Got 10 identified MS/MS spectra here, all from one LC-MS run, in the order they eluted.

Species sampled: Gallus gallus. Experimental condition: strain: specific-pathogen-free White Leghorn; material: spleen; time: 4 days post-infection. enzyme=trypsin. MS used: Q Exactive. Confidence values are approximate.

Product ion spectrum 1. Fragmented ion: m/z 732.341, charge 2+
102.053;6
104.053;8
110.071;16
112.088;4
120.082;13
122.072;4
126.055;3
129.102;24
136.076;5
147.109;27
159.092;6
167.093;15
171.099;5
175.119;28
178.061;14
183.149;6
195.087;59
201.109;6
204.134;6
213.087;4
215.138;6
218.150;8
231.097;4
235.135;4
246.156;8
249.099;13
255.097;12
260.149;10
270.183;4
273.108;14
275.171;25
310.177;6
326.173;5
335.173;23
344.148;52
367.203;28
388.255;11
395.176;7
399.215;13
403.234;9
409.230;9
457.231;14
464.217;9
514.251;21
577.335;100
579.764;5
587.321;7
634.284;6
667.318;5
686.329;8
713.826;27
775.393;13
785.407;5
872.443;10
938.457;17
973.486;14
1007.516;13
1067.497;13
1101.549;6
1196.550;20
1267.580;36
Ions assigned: 175.119 is y1+ +R, 409.230 is y3+ +PH, 686.329 is y5+ +NY, 785.407 is y6+ +V, 872.443 is y7+ +S, 973.486 is y8+ +T, 1101.549 is y9+ +Q, 667.318 is y11++ +TM, 231.097 is b2+ +ET, 213.087 is b2-H2O+, 104.053 is M immonium, 110.071 is H immonium, 112.088 is R-NH3 immonium, 136.076 is Y immonium
Possible sequences:
1. ETMQTSVNYPHR picked at isotope +1 (90%)
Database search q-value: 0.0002
From protein: Porphobilinogen deaminase (HMBS, A0A8V0ZS97)
Location: 289-300
Measured neutral mass: 1462.667 Da (M+1 peak)

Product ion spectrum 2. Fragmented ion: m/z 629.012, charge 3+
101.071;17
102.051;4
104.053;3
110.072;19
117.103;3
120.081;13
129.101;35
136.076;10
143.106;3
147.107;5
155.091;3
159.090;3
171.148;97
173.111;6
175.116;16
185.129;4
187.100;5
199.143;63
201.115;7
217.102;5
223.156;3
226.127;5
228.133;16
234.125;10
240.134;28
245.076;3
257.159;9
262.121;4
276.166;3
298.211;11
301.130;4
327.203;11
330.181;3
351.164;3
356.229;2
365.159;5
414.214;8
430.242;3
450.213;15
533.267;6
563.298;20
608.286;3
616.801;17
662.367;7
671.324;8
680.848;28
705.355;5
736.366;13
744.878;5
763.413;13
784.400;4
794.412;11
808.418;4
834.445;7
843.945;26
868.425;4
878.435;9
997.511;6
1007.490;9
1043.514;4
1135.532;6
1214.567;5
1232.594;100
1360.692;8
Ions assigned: 450.213 is y4+, 563.298 is y5+ +L, 662.367 is y6+ +V, 763.413 is y7+ +T, 878.435 is y8+ +D, 1007.490 is y9+ +E, 1135.532 is y10+ +Q, 1232.594 is y11+ +P, 616.801 is y11++, 1360.692 is y12+ +K, 680.848 is y12++, 744.878 is y13++ +Q, 794.412 is y14++ +V, 843.945 is y15++ +V, 199.143 is b2+ +VV, 298.211 is b3+ +V, 608.286 is y11-NH3++, 736.366 is y13-NH3++, 171.148 is a2+, 228.133 is int(VQ), 245.076 is int(ED), 257.159 is int(QK), 327.203 is int(VVQ), 356.229 is int(VQK), 101.071 is Q immonium, 104.053 is M immonium
Possible sequences:
1. VVVVQKPQEDTVLGSMR (99%)
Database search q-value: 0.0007
From protein: Amine oxidase (AOC3, A0A1D5PTV1)
Location: 277-293
Measured neutral mass: 1884.014 Da

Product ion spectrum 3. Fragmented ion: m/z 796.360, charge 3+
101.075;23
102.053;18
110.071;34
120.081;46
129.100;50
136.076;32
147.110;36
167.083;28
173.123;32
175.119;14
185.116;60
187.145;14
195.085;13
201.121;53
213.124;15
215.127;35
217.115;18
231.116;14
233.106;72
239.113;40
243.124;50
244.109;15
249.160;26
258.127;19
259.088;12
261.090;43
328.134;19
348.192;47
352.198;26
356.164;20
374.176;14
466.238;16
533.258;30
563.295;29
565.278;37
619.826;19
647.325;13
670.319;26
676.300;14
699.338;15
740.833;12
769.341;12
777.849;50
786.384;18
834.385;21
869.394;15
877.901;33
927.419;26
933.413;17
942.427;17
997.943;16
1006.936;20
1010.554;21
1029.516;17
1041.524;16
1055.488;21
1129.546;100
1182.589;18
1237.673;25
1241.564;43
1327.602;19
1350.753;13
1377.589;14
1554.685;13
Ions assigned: 533.258 is y5+, 670.319 is y6+ +H, 927.419 is y8+ +EQ, 1055.488 is y9+ +Q, 1241.564 is y10+ +W, 1554.685 is y13+ +GQQ, 777.849 is y13++, 834.385 is y14++ +L, 877.901 is y15++ +S, 942.427 is y16++ +E, 1006.936 is y17++ +E, 261.090 is b2+ +EM, 374.176 is b3+ +L, 258.127 is y5-H2O++, 676.300 is y11-H2O++, 740.833 is y12-NH3++, 769.341 is y13-NH3++, 869.394 is y15-NH3++, 933.413 is y16-H2O++, 997.943 is y17-H2O++, 356.164 is b3-H2O+, 102.053 is a1+, 110.071 is H immonium
Possible sequences:
1. EMLEESLGQQWQEQHGEAEK picked at isotope +1 (99%)
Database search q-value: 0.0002
Measured neutral mass: 2386.058 Da (M+1 peak)

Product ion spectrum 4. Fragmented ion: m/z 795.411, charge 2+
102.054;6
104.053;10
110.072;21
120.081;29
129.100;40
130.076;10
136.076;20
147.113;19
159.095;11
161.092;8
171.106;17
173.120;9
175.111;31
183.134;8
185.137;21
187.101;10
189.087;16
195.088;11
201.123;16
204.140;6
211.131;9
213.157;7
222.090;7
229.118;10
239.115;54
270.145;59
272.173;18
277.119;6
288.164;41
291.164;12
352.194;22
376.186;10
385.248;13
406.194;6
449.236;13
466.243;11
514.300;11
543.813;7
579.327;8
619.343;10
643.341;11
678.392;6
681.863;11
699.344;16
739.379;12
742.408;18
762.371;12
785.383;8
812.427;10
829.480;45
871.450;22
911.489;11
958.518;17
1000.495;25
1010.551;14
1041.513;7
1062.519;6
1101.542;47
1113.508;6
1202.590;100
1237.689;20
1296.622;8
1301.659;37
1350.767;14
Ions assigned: 272.173 is y2+ +PR, 514.300 is y4+ +EL, 643.341 is y5+ +E, 742.408 is y6+ +V, 871.450 is y7+ +E, 1000.495 is y8+ +E, 1101.542 is y9+ +T, 1202.590 is y10+ +T, 1301.659 is y11+ +V, 189.087 is b2+ +TS, 270.145 is b3-H2O+, 161.092 is a2+, 102.054 is E immonium
Possible sequences:
1. TSVVTTEEVEELPR picked at isotope +1 (99%)
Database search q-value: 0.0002
From protein: Nuclear pore complex protein (NUP107, A0A8V0YN32)
Location: 460-473
Measured neutral mass: 1588.807 Da (M+1 peak)

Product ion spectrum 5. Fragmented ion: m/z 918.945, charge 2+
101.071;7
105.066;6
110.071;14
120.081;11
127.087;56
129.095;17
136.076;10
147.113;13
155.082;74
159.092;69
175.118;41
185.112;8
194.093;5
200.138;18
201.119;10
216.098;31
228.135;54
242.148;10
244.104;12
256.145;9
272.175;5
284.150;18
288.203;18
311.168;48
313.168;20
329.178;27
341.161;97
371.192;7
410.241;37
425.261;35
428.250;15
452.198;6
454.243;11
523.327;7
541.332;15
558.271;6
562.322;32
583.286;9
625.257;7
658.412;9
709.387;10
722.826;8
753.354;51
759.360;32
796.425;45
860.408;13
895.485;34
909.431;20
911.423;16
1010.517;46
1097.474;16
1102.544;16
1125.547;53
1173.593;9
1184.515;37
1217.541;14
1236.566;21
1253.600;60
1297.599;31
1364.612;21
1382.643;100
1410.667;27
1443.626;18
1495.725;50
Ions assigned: 175.118 is y1+ +R, 288.203 is y2+ +L, 425.261 is y3+ +H, 562.322 is y4+ +H, 709.387 is y5+ +F, 796.425 is y6+ +S, 895.485 is y7+ +V, 1010.517 is y8+ +D, 1125.547 is y9+ +D, 1253.600 is y10+ +Q, 1382.643 is y11+ +E, 1495.725 is y12+ +L, 155.082 is b2+ +GP, 341.161 is b3+ +W, 454.243 is b4+ +L, 583.286 is b5+ +E, 1236.566 is y10-NH3+, 127.087 is a2+, 313.168 is a3+, 909.431 is parent-H2O++, 371.192 is int(LEQ), 101.071 is Q immonium, 110.071 is H immonium, 120.081 is F immonium, 159.092 is W immonium
Possible sequences:
1. GPWLEQDDVSFHHLR picked at isotope +1 (99%)
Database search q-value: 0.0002
Measured neutral mass: 1835.875 Da (M+1 peak)

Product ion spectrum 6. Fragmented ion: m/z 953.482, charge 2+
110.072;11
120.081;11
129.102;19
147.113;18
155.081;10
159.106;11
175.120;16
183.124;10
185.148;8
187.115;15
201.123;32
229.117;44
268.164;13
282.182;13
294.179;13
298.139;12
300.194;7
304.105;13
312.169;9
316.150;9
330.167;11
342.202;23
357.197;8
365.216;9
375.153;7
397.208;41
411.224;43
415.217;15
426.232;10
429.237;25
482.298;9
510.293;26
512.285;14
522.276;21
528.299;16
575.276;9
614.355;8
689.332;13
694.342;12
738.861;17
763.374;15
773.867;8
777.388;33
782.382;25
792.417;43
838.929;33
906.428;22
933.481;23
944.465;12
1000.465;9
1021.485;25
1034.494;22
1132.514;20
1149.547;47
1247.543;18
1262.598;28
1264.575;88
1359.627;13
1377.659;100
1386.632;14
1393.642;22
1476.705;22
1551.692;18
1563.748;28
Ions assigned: 147.113 is y1+ +K, 294.179 is y2+ +F, 522.276 is y4+ +PM, 792.417 is y6+ +NR, 1021.485 is y8+ +ND, 1149.547 is y9+ +Q, 575.276 is y9++, 1264.575 is y10+ +D, 1377.659 is y11+ +I, 689.332 is y11++, 1476.705 is y12+ +V, 738.861 is y12++, 1563.748 is y13+ +S, 782.382 is y13++, 838.929 is y14++ +I, 229.117 is b2+ +LD, 342.202 is b3+ +I, 429.237 is b4+ +S, 528.299 is b5+ +V, 129.102 is y1-H2O+, 1132.514 is y9-NH3+, 1247.543 is y10-NH3+, 1359.627 is y11-H2O+, 773.867 is y13-NH3++, 411.224 is b4-H2O+, 510.293 is b5-H2O+, 201.123 is a2+, 944.465 is parent-NH3++, 282.182 is int(ISV-H2O), 298.139 is int(DIS-H2O), 300.194 is int(ISV), 316.150 is int(DIS), 415.217 is int(DISV), 120.081 is F immonium
Possible sequences:
1. LDISVIDQNDNRPMFK picked at isotope +1 (99%)
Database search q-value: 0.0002
From protein: Cadherin-13 (CDH13, P33150)
Location: 231-246
Measured neutral mass: 1904.949 Da (M+1 peak)

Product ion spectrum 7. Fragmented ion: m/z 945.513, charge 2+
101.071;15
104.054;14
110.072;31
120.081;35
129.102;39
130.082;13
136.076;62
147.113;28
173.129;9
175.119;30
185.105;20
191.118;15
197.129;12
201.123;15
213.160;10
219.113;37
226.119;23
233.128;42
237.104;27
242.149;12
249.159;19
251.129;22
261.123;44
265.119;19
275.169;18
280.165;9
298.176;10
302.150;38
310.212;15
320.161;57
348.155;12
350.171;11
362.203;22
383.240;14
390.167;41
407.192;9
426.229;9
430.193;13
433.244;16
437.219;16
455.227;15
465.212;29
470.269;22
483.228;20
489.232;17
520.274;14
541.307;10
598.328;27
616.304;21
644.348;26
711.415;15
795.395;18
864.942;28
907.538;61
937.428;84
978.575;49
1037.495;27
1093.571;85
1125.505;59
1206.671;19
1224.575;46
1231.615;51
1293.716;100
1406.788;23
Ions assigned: 147.113 is y1+ +K, 383.240 is y3+ +HV, 470.269 is y4+ +S, 541.307 is y5+ +A, 598.328 is y6+ +G, 711.415 is y7+ +L, 907.538 is y9+ +PV, 978.575 is y10+ +A, 1206.671 is y12+ +LD, 1293.716 is y13+ +S, 1406.788 is y14+ +I, 219.113 is b2+ +AF, 320.161 is b3+ +T, 483.228 is b4+ +Y, 129.102 is y1-H2O+, 302.150 is b3-H2O+, 465.212 is b4-H2O+, 191.118 is a2+, 455.227 is a4+, 242.149 is int(LGA), 310.212 is int(PVL), 110.072 is H immonium, 120.081 is F immonium, 136.076 is Y immonium
Possible sequences:
1. AFTYISLDAPVLGASHVK picked at isotope +1 (99%)
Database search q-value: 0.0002
From protein: Transferrin receptor protein 1 (TFRC, Q90997)
Location: 491-508
Measured neutral mass: 1889.011 Da (M+1 peak)

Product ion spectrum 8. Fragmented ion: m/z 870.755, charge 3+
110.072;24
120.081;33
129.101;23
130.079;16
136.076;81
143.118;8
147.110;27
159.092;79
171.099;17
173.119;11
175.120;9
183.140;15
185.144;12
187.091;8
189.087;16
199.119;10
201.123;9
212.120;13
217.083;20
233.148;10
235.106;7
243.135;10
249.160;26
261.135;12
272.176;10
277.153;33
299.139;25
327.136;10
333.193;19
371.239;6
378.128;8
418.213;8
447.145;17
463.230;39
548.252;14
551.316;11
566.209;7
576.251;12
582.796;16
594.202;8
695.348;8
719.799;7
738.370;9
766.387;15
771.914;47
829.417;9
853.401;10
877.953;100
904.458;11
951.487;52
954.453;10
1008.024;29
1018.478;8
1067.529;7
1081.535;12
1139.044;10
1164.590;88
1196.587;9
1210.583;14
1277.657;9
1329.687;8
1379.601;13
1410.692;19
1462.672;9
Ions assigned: 147.110 is y1+ +K, 333.193 is y2+ +W, 695.348 is y6+, 766.387 is y7+ +A, 1329.687 is y13+, 771.914 is y15++ +GR, 829.417 is y16++ +D, 877.953 is y17++ +P, 951.487 is y18++ +F, 1008.024 is y19++ +L, 1196.587 is y22++ +DDF, 217.083 is b2+ +SE, 594.202 is b5+ +DDF, 129.101 is y1-H2O+, 189.087 is a2+, 566.209 is a5+, 378.128 is int(DDF), 120.081 is F immonium, 159.092 is W immonium
Possible sequences:
1. SEDDFLFPDGRPAPNAIAFGSAWK picked at isotope +2 (90%)
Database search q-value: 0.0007
From protein: VWFD domain-containing protein (LOC429249, A0A8V0X6K1)
Location: 1365-1388
Measured neutral mass: 2609.243 Da (M+2 peak)

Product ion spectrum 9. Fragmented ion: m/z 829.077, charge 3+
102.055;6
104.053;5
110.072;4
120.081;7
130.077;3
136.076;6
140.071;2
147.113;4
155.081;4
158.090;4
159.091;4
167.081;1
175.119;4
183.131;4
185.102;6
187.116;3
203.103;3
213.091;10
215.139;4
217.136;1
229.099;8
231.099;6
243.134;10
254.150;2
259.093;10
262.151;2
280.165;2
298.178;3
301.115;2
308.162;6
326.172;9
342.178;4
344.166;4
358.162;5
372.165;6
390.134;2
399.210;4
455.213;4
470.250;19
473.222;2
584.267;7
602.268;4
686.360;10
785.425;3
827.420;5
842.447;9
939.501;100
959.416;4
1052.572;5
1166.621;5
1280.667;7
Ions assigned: 175.119 is y1+ +R, 262.151 is y2+ +S, 399.210 is y3+ +H, 686.360 is y6+ +TSV, 785.425 is y7+ +V, 842.447 is y8+ +G, 939.501 is y9+ +P, 470.250 is y9++, 1052.572 is y10+ +L, 1166.621 is y11+ +N, 1280.667 is y12+ +N, 827.420 is y15++ +EML, 231.099 is b2+ +ET, 473.222 is b4+ +IE, 602.268 is b5+ +E, 959.416 is b8+ +VEE, 158.090 is y1-NH3+, 213.091 is b2-H2O+, 326.172 is b3-H2O+, 455.213 is b4-H2O+, 102.055 is a1+, 203.103 is a2+, 155.081 is int(PG), 215.139 is int(TI), 243.134 is int(IE), 254.150 is int(PGV), 259.093 is int(EE), 342.178 is int(LNN), 358.162 is int(EEV), 390.134 is int(EEM), 104.053 is M immonium, 110.072 is H immonium
Possible sequences:
1. ETIEEVEEMLNNLPGVTSVHSR picked at isotope +2 (99%)
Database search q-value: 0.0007
From protein: 26S proteasome non-ATPase regulatory subunit 13 (PSMD13, P84169)
Location: 133-154
Measured neutral mass: 2484.209 Da (M+2 peak)

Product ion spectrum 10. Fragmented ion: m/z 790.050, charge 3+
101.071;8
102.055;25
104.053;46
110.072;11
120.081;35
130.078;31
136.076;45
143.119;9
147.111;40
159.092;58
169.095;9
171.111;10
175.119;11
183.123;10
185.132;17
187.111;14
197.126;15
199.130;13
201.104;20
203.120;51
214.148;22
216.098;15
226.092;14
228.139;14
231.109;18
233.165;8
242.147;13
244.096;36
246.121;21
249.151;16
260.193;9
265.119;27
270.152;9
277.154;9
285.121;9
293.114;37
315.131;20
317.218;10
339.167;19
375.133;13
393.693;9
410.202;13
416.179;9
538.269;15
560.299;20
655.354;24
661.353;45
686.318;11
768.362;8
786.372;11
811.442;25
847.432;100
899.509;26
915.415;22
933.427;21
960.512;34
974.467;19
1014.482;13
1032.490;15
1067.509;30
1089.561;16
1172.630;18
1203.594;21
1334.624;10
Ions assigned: 147.111 is y1+ +K, 317.218 is y3+ +AV, 560.299 is y5+ +NE, 661.353 is y6+ +T, 847.432 is y7+ +W, 960.512 is y8+ +I, 1089.561 is y9+ +E, 1203.594 is y10+ +N, 1334.624 is y11+ +M, 242.147 is b2+ +QL, 933.427 is b8+, 1032.490 is b9+ +V, 339.167 is b3-NH3+, 410.202 is b4-NH3+, 538.269 is b5-H2O+, 686.318 is b6-NH3+, 786.372 is b7-H2O+, 915.415 is b8-H2O+, 1014.482 is b9-H2O+, 101.071 is a1+, 171.111 is int(AV), 216.098 is int(TN), 315.131 is int(NAE), 375.133 is int(MNE), 102.055 is E immonium, 104.053 is M immonium, 120.081 is F immonium, 159.092 is W immonium
Possible sequences:
1. QLNAEFTEVMNEIWTNEAVK picked at isotope +2 (99%)
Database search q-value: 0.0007
Measured neutral mass: 2367.128 Da (M+2 peak)